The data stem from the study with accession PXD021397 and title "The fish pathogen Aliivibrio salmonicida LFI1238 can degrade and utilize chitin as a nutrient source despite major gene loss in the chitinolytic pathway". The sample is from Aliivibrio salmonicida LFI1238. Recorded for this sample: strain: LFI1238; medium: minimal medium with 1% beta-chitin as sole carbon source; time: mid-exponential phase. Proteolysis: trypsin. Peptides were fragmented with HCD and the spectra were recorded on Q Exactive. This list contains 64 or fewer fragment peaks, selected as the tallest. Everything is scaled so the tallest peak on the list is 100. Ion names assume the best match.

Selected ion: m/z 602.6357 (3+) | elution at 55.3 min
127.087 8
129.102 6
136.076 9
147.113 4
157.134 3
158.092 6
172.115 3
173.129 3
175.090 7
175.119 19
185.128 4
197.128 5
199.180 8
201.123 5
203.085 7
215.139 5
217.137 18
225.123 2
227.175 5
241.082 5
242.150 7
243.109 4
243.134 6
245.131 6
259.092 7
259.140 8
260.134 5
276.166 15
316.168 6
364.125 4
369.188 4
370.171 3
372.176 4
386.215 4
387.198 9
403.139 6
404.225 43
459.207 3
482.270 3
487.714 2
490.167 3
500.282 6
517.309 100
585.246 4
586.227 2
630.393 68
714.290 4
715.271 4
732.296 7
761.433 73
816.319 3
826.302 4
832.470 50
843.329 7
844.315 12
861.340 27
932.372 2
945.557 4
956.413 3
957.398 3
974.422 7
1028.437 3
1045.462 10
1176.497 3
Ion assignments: y1 = 175.119; y2 = 276.166; y3 = 404.225; y4 = 517.309; y5 = 630.393; y6 = 761.433; y7 = 832.470; y8 = 945.557; b3 = 243.109; b4 = 403.139; b5 = 490.167; b7 = 732.296; b8 = 861.340; b9 = 974.422; b10 = 1045.462; b11 = 1176.497; y1-NH3 = 158.092; y2-NH3 = 259.140; y3-H2O = 386.215; y3-NH3 = 387.198; y4-NH3 = 500.282; b6-H2O = 585.246; b6-NH3 = 586.227; b7-H2O = 714.290; b7-NH3 = 715.271; b8-H2O = 843.329; b8-NH3 = 844.315; b9-H2O = 956.413; b9-NH3 = 957.398; b10-NH3 = 1028.437; int. IA-CO = 157.134; int. SL-CO = 173.129; int. AM-CO = 175.090; int. IA = 185.128; int. IL-CO = 199.180; int. SL = 201.123; int. AM = 203.085; int. LE-CO = 215.139; int. MI-CO = 217.137; int. LE-H2O = 225.123; int. IL = 227.175; int. EE-H2O = 241.082; int. LQ = 242.150; int. LE = 243.134; int. MI = 245.131; int. EE = 259.092; int. IAM = 316.168; int. LEE = 372.176; int. SLEE = 459.207
Proposed peptide: AGNC[Carbamidomethyl]SLEEIAMILQTR
Match probability: 0.99
Formula: C74H128N22O26S2; Error: +2.3 ppm; Intensity explained: 91%; Source protein: 2-isopropylmalate synthase (leuA, B6ELK0); Position in protein: 236-251; Taxon: Aliivibrio salmonicida; Measured neutral mass: 1804.885 Da; Order not shown by the fragments: A1-N3, L6-E7